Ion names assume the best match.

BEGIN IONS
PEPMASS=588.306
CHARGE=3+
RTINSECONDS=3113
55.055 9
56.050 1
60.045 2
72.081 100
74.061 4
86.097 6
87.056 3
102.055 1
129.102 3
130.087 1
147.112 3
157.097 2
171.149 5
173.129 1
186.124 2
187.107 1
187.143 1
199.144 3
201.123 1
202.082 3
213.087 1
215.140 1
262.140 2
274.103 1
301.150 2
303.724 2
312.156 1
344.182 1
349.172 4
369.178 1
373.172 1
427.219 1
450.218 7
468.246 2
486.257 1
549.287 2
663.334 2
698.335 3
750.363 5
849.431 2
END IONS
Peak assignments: 147.112 is y1 +K, 74.061 is y1^2, 262.140 is y2 +D, 349.172 is y3 +S, 450.218 is y4 +T, 549.287 is y5 +V, 663.334 is y6 +N, 750.363 is y7 +S, 849.431 is y8 +V, 157.097 is b2 +VG, 373.172 is b4 +DT, 486.257 is b5 +I, 130.087 is y1-17, 468.246 is b5-18, 698.335 is b7-18, 129.102 is a2, 171.149 is internal VV-28, 173.129 is internal TV-28, 187.107 is internal VS, 187.143 is internal TI-28, 199.144 is internal VV, 201.123 is internal TV, 202.082 is internal SN, 215.140 is internal TI, 274.103 is internal GDT, 301.150 is internal VSN, 344.182 is internal TIE, 60.045 is immonium S, 72.081 is immonium V, 86.097 is immonium L/I, 87.056 is immonium N, 102.055 is immonium E
Best match: VGDTIETVVVSNVTSDK - confident
PTMs: none
Calculated mass: 1761.8996 Da
Intensity explained: 90%
Residues whose order the peaks leave open: V1-G2, D3-T4, E6-V9

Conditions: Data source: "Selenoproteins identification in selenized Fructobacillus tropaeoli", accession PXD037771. Source species: Fructobacillus tropaeoli. Sample details: strain: CRL 2034; material: cell-free extract; medium: MRSf; time: 24 h growth; extract: size-exclusion chromatography selenium peak fraction, trypsin digest. The sample was digested using trypsin. For these measurements the instrument was Q Exactive HF and fragmentation was done by HCD.